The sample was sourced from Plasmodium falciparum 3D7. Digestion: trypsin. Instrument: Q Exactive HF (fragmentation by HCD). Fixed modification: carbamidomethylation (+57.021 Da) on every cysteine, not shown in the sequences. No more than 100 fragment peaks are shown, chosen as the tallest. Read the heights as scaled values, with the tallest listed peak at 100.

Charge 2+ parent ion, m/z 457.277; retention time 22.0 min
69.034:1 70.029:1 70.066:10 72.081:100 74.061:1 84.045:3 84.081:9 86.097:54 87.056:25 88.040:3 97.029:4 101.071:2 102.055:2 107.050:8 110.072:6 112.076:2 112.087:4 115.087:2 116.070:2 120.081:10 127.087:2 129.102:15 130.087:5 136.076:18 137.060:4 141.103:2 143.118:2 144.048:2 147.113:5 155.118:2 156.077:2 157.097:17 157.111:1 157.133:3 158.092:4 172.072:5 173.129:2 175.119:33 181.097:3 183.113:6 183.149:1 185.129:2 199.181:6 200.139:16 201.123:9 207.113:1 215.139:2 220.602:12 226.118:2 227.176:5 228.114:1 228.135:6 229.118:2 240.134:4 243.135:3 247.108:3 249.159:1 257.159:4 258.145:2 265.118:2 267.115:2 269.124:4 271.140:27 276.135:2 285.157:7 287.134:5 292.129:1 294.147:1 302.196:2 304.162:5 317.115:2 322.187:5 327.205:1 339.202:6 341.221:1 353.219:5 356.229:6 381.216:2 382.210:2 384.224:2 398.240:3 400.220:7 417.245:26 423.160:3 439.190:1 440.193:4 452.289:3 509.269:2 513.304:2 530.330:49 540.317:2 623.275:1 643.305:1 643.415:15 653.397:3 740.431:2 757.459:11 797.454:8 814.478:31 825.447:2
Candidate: VGNIILER
ID confidence: near certain, 99%
Chemical formula: C40H72N12O12; Theoretical neutral mass: 912.5393 Da; Explained intensity: 70%; Backbone bonds with an ion: 7 of 7; Species: Plasmodium falciparum
Interpreted peaks: immonium V = 72.081 | immonium E-H2O = 84.045 | immonium L/I = 86.097 | immonium N = 87.056 | immonium E = 102.055 | immonium R-NH3 = 112.087 | a2 = 129.102 | b2 = 157.097 | y1-NH3 = 158.092 | internal GN = 172.072 | y1 = 175.119 | internal II-CO = 199.181 | internal NI-CO = 200.139 | internal LE-CO = 215.139 | internal II = 227.176 | internal NI = 228.135 | internal LE = 243.135 | b3 = 271.140 | internal GNI = 285.157 | y2-NH3 = 287.134 | y2 = 304.162 | internal NII = 341.221 | a4 = 356.229 | b4 = 384.224 | internal GNII = 398.240 | y3-NH3 = 400.220 | y3 = 417.245 | y4-NH3 = 513.304 | y4 = 530.330 | y5 = 643.415 | y6-NH3 = 740.431 | y6 = 757.459 | y7-NH3 = 797.454 | y7 = 814.478